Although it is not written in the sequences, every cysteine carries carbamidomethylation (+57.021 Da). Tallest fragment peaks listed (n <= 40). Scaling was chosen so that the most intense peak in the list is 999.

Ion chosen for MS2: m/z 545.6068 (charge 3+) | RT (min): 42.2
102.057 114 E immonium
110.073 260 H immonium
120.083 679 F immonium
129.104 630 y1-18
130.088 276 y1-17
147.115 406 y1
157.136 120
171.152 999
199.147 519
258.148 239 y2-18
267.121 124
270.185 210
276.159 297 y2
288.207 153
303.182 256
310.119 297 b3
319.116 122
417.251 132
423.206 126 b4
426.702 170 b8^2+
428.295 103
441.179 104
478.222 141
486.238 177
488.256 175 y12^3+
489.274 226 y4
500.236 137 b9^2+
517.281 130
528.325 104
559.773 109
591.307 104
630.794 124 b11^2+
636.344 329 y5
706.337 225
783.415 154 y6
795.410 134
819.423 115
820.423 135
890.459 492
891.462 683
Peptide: DGHIKGEDFFNVEK
Assignment confidence: 99%
Chemical formula: C73H107N19O24 | Calculated mass: 1633.7736 Da | Error: +15.2 ppm | Bonds covered: 9 of 13 | Protein: Polyisoprenoid-binding protein (BTBSAS_160019, A0A1D2LJM3) | Taxon: Brochothrix thermosphacta
Probably mixed in: VVAIDISDEK, 2+, precursor 544.80. Ions: b2 199.15, b3 270.19, y4 478.22, y5 591.31, y6 706.34, y7 819.42, y8 890.46

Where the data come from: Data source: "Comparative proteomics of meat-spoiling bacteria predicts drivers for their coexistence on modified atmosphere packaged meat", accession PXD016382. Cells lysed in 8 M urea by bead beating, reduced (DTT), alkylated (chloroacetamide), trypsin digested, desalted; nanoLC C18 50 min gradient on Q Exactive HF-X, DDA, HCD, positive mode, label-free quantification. Conditions of this sample: material: bacterial cells; medium: meat simulation medium; time: exponential growth phase. The sample was digested using trypsin. Fragmentation by HCD; spectra measured on Q Exactive HF-X.